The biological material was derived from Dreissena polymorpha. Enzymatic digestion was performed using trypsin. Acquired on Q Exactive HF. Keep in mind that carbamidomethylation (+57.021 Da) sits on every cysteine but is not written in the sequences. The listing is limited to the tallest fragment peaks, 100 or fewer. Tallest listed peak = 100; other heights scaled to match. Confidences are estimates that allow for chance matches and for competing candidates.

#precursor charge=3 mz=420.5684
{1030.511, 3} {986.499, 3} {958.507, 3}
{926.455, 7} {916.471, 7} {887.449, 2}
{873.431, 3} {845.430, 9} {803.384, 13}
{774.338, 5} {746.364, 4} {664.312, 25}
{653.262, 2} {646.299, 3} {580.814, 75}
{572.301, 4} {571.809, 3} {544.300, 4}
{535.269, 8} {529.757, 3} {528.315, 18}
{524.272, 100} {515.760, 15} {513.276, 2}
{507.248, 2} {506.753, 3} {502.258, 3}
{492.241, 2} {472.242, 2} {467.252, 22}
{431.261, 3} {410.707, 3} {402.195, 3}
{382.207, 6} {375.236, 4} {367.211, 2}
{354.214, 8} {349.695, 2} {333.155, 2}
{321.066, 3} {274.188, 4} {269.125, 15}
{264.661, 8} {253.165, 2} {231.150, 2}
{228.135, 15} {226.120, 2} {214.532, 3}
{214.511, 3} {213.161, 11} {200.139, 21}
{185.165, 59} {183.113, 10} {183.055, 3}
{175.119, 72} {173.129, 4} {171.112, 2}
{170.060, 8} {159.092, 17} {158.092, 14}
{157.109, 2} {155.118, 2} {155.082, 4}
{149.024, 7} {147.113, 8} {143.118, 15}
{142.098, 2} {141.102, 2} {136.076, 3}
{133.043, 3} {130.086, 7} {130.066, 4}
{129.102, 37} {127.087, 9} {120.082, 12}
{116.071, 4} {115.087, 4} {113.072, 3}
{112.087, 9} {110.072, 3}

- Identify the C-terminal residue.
  Arginine [R].

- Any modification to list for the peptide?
  No, none to report.

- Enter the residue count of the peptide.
  10 residues.

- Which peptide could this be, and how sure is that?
  VLNLRECTVR
Match probability: 0.99

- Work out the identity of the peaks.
  y1+ +R 175.119, y2+ +V 274.188, y3+ +T 375.236, y4+ +C 535.269, y5+ +E 664.312, y6++ +R 410.707, y7++ +L 467.252, y8++ +N 524.272, y9++ +L 580.814, b2+ +VL 213.161, b8+ 986.499, y1-H2O+ 157.109, y1-NH3+ 158.092, y5-H2O+ 646.299, y6-NH3+ 803.384, y6-NH3++ 402.195, y7-NH3+ 916.471, y8-NH3+ 1030.511, y8-NH3++ 515.760, y9-H2O++ 571.809, y9-NH3++ 572.301, b6-H2O++ 354.214, a2+ 185.165, internal-LN-CO 200.139, internal-LN 228.135, internal-NLRE 513.276, imm(R-NH3) 112.087, imm(C(cam)) 133.043

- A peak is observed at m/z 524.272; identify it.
  m/z: 524.272 | Ion: y8++ | Description: the last 8 residues (NLRECTVR), charge 2+

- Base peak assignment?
  You are looking at y8++ at m/z 524.272, which corresponds to the last 8 residues (NLRECTVR), charge 2+.

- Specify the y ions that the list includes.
  y1, y2, y3, y4, y5, y6, y7, y8 and y9.